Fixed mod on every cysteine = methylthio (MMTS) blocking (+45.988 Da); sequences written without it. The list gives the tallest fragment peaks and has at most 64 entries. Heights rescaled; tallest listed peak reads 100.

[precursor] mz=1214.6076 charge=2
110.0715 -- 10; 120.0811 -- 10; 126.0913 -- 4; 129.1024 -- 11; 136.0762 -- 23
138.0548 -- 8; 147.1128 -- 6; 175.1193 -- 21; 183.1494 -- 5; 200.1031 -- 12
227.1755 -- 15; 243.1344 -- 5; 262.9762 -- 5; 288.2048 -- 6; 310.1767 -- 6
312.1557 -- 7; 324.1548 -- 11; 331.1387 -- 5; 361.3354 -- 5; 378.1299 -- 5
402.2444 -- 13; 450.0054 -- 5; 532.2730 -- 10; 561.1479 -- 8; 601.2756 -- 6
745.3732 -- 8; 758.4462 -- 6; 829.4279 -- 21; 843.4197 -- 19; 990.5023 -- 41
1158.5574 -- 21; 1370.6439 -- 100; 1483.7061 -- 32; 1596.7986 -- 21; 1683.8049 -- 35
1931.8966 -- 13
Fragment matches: y1+ (175.1193) | y2+ (288.2048) | y3+ (402.2444) | y10+ (1158.5574) | y12+ (1370.6439) | y13+ (1483.7061) | y14+ (1596.7986) | y17+ (1931.8966) | b2+ (227.1755) | b7+ (745.3732) | int AQ (200.1031) | immonium H (110.0715) | immonium F (120.0811)
Top candidate: LIAQACVSILPDSGHFNVDNIR (90%)
Calculated mass: 2427.2039 Da
Share of listed intensity explained: 52%
Bond coverage: 10 of 21
Species: Gallus gallus
Residues the ladder does not order: A3-A5, C6-V7, P11-D12, S13-D19

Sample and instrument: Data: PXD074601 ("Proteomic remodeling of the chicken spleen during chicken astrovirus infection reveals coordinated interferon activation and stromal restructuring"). Species of origin: Gallus gallus. Conditions of this sample: strain: specific-pathogen-free White Leghorn; material: spleen; time: 4 days post-infection. The protein sample was treated with trypsin for digestion. Measurements were performed with Q Exactive as the instrument.